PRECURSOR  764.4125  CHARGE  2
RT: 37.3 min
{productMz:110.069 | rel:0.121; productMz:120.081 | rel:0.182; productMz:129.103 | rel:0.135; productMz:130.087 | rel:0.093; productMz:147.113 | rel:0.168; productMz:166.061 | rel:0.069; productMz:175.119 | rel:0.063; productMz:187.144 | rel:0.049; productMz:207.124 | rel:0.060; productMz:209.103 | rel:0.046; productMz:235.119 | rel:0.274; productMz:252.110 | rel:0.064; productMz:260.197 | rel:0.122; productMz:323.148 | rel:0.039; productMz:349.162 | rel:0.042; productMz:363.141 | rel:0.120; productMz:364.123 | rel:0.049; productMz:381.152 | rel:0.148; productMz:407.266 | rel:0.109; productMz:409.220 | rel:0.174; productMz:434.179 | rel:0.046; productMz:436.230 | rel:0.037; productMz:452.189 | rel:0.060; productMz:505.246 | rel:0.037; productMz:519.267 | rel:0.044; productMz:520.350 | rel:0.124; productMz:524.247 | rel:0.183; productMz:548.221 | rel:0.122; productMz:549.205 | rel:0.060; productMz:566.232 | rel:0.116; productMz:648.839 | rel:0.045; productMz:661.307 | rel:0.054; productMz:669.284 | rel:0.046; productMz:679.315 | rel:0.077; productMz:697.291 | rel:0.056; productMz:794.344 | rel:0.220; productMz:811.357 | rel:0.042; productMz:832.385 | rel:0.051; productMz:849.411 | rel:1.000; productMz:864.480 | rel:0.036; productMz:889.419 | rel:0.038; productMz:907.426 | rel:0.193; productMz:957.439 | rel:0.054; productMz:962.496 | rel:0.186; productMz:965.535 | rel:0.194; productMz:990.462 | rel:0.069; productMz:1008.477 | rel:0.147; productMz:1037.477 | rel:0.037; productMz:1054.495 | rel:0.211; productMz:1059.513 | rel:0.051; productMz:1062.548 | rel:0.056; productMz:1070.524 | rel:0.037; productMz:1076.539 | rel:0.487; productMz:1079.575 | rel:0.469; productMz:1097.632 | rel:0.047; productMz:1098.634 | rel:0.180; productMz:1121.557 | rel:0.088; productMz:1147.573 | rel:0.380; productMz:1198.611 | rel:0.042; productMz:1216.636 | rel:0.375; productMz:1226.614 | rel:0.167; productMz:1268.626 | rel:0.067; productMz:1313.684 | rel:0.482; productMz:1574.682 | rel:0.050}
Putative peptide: LTPHNTQTDIFIK
Posterior probability: 0.99
Mods: none; Molecular formula: C69H110N18O21; Intensity explained: 36%; Cleavages seen: 9 of 12; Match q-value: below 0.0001; Order not fixed by the main ion series: L1-T2, Q7-D9
Fragment ions:
1313.684  y(11)
1079.575  y(9)
1216.636  y(10)
965.535  y(8)
120.081  immonium F
147.113  y(1)
1008.477  b(9)
129.103  y(1)-H2O
520.350  y(4)
260.197  y(2)
407.266  y(3)
130.087  y(1)-NH3
1121.557  b(10)
990.462  b(9)-H2O
1268.626  b(11)
1062.548  y(9)-NH3
187.144  a(2)
648.839  y(11)-NH3^2
1198.611  y(10)-H2O
349.162  int(PHN)
864.480  y(7)
Further peaks fit a co-eluting peptide: ENHANIPLDDYAR [z=2] - y(1) 175.119, b(3) 381.152, y(3) 409.220, b(4) 452.189, y(4) 524.247, b(5) 566.232, b(6) 679.315, y(7) 849.411, y(8) 962.496, y(9) 1076.539, y(10) 1147.573

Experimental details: Sample details: organism: Treponema phagedenis; material: cell pellet. The digestion used trypsin. Recorded on Q Exactive.